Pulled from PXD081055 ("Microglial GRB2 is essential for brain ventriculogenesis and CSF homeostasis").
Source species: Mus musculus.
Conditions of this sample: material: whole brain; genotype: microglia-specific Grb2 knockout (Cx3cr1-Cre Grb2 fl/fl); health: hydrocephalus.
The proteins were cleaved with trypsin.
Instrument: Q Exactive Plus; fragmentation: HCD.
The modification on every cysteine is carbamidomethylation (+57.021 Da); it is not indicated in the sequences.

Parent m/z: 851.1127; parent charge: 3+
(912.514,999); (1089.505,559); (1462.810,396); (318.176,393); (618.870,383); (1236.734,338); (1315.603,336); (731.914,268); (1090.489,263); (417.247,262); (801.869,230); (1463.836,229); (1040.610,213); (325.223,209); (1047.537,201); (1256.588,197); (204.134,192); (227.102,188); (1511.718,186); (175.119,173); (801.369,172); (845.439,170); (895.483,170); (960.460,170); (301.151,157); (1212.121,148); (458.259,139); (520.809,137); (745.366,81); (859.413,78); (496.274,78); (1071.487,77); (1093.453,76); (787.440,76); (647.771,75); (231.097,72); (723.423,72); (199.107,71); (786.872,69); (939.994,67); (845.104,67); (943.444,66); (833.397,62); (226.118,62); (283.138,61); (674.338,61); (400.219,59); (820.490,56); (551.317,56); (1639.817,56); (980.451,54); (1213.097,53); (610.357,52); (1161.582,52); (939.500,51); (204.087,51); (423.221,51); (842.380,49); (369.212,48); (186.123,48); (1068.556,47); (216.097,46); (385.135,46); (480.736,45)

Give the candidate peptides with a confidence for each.
KTEVSEANTEPEPVKPEGLVVNGK (confidence 99%)

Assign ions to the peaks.
204.134 (y2) | 318.176 (y3) | 417.247 (y4) | 912.514 (y9) | 1040.610 (y10) | 520.809 (y10++) | 1236.734 (y12) | 618.870 (y12++) | 1462.810 (y14) | 731.914 (y14++) | 939.500 (y18++) | 1047.537 (y20++) | 1161.582 (y22++) | 1212.121 (y23++) | 458.259 (b4) | 674.338 (b6) | 745.366 (b7) | 859.413 (b8) | 960.460 (b9) | 480.736 (b9++) | 1089.505 (b10) | 1315.603 (b12) | 1511.718 (b14) | 1639.817 (b15) | 186.123 (y2-H2O) | 301.151 (y3-NH3) | 400.219 (y4-NH3) | 895.483 (y9-NH3) | 610.357 (y12-NH3++) | 787.440 (y15-H2O++) | 842.380 (b8-NH3) | 943.444 (b9-NH3) | 1071.487 (b10-H2O) | 845.104 (precursor-H2O+++) | 845.439 (precursor-NH3+++) | 199.107 (int(EP-CO)) | 216.097 (int(NT)) | 227.102 (int(EP)) | 231.097 (int(TE)) | 325.223 (int(PVK)) | 423.221 (int(PEPV)) | 496.274 (int(PEGLV)) | 551.317 (int(PEPVK)) | 939.994 (y18++ isotope)

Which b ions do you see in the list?
b4, b6, b7, b8, b9, b10, b12, b14 and b15.